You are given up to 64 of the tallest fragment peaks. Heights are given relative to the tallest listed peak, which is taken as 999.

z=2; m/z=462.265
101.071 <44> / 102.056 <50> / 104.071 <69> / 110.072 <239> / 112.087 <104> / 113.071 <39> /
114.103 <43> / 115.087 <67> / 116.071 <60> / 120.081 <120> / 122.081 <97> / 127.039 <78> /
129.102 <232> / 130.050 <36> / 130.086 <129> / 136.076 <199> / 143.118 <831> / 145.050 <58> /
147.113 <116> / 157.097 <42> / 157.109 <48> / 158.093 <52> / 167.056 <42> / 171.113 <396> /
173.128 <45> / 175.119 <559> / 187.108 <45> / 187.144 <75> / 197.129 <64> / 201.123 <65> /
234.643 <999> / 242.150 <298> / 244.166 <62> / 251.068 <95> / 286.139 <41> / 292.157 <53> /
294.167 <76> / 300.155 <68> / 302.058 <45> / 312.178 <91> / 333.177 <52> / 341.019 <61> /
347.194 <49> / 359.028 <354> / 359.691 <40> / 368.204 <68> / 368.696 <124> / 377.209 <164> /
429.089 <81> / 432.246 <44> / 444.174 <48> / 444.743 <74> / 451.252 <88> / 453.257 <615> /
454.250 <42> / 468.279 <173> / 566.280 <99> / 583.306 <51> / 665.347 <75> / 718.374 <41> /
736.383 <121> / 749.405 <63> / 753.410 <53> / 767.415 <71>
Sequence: GIAVDHRR 95%
PTMs: none | Formula: C38H66N16O11 | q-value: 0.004 | Neutral mass: 922.515 Da | Termini: one end was not made by the enzyme
Peaks accounted for: 175.119 y1; 468.279 y3; 583.306 y4; 292.157 y4++; 753.410 y6; 377.209 y6++; 171.113 b2; 242.150 b3; 749.405 b7; 157.109 y1-H2O; 158.093 y1-NH3; 451.252 y3-NH3; 566.280 y4-NH3; 665.347 y5-NH3; 333.177 y5-NH3++; 736.383 y6-NH3; 368.204 y6-H2O++; 368.696 y6-NH3++; 143.118 a2; 453.257 parent-H2O++; 286.139 int(AVD); 294.167 int(HR); 110.072 immonium H; 112.087 immonium R-NH3

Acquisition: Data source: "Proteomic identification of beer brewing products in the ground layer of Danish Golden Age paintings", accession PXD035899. Canvas samples extracted in GuHCl/TCEP/CAA/Tris at 80°C, LysC then trypsin digestion, C18 stage-tip cleanup; nanoLC C18 77 min gradient, DDA on Q Exactive HF (pilot top12, main top10) or Q Exactive HF-X. Sample conditions: material: painting ground layer (canvas). Proteins were subjected to digestion with trypsin. Spectra were acquired by HCD fragmentation; the instrument was Q Exactive HF.